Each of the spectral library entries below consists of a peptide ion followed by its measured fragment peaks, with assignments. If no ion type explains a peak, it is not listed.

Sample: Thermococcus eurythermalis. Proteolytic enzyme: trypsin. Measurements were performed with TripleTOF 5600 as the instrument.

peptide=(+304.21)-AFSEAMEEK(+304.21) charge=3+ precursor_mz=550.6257
1. mz[305.206]=56 tag ion
2. mz[376.244]=32 b1
3. mz[451.313]=100 y1
4. mz[523.315]=52 b2
5. mz[592.337]=20 b3-H2O
6. mz[709.398]=20 y3
7. mz[721.383]=22 b4-H2O
8. mz[739.372]=34 b4
9. mz[810.424]=35 b5
10. mz[941.459]=20 b6
Probability correct: 0.99

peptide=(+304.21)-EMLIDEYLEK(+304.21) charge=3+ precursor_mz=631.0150
1. mz[136.074]=58 Imm-Y
2. mz[420.260]=15 y4-NH3^2+
3. mz[434.260]=100 b1
4. mz[451.315]=45 y1
5. mz[537.293]=32 a2
6. mz[565.294]=64 b2
7. mz[580.367]=53 y2
8. mz[678.376]=66 b3
9. mz[693.447]=26 y3
10. mz[791.443]=13 b4
11. mz[906.486]=90 b5
12. mz[1035.511]=26 b6
Probability correct: 0.99